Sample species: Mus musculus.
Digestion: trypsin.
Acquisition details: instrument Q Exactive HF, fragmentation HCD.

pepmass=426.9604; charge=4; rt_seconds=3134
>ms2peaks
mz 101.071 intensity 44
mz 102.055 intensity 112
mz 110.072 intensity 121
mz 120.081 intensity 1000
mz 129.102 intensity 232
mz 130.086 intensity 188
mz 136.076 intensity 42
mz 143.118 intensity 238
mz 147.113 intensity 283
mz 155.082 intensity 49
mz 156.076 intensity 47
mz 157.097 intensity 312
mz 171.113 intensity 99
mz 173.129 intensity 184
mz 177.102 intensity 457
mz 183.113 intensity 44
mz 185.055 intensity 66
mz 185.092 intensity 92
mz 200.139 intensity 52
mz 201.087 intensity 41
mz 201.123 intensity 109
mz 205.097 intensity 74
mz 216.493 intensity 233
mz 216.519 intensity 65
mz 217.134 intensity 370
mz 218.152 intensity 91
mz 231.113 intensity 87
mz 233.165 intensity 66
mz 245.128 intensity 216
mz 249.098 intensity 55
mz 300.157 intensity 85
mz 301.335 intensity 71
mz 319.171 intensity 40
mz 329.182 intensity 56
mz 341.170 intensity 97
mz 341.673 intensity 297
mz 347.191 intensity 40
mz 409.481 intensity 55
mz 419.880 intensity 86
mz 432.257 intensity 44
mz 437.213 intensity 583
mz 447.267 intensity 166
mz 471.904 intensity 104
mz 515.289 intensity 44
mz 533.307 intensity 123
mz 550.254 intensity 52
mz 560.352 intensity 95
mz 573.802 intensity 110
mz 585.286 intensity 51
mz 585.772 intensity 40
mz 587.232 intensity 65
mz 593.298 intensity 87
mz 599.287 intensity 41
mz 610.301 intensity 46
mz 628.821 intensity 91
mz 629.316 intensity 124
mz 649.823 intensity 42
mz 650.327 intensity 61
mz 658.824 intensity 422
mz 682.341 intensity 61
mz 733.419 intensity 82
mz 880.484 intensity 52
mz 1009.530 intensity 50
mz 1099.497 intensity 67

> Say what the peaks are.
147.113 (y1) | 218.152 (y2) | 347.191 (y3) | 610.301 (y10++) | 658.824 (y11++) | 471.904 (y12+++) | 205.097 (b2) | 129.102 (y1-H2O) | 130.086 (y1-NH3) | 200.139 (y2-H2O) | 201.123 (y2-NH3) | 329.182 (y3-H2O) | 649.823 (y11-H2O++) | 177.102 (a2) | 102.055 (imm(E)) | 110.072 (imm(H)) | 120.081 (imm(F)) | 650.327 (y11-H2O++ M+1)

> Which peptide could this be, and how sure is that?
  GFSPPHRICSFEEAK [0.99]

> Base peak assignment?
m/z 120.081 represents imm(F), namely the immonium ion of phenylalanine.

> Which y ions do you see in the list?
y1, y2, y3, y10, y11 and y12.

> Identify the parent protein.
Serine/threonine-protein phosphatase 2B catalytic subunit beta isoform (Ppp3cb, P48453), residues 470 to 484.